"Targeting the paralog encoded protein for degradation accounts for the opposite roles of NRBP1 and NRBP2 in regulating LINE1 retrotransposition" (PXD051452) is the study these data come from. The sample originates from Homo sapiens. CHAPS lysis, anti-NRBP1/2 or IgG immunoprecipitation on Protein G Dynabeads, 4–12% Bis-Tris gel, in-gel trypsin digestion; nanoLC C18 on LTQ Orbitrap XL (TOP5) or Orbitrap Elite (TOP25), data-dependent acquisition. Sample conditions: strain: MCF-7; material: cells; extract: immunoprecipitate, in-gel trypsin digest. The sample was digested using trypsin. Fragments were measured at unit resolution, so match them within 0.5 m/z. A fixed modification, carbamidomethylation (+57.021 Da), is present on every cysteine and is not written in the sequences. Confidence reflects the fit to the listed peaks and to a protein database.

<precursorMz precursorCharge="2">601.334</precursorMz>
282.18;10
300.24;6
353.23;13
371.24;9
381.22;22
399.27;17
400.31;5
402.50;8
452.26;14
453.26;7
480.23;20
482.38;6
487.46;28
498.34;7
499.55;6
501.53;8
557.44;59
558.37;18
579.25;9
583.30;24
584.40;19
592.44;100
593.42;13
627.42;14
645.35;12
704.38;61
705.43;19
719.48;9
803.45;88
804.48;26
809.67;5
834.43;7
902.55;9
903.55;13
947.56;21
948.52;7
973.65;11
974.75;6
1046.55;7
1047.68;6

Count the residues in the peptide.
Number of residues: 11.

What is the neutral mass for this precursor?
From (m/z − 1.00728) × 2 we get 1200.653 Da.

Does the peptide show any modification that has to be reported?
Yep: oxidation on M6.

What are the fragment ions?
y5 557.44
y6 +M[Oxidation] 704.38
y7 +V 803.45
y7 2+ 402.50
y8 +V 902.55
y9 +A 973.65
y9 2+ 487.46
b3 +EVA 300.24
b4 +V 399.27
b5 +V 498.34
b6 +M[Oxidation] 645.35
b3-H2O 282.18
b4-H2O 381.22
b5-H2O 480.23
b6-H2O 627.42
a4 371.24
prec-H2O 2+ 592.44
b4 isotope 400.31
y5 isotope 558.37
y6 isotope 705.43
y7 isotope 804.48
y9 isotope 974.75

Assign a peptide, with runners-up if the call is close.
EVAVVM[Oxidation]PTLAR
Reliability: near certain

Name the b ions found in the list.
b3, b4, b5 and b6.

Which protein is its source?
Uncharacterized protein C6orf132 (C6orf132, Q5T0Z8), residues 781 to 791.

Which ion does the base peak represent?
m/z 592.44 is labelled prec-H2O 2+, which refers to the whole peptide after loss of water.

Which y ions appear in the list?
y5, y6, y7, y8 and y9.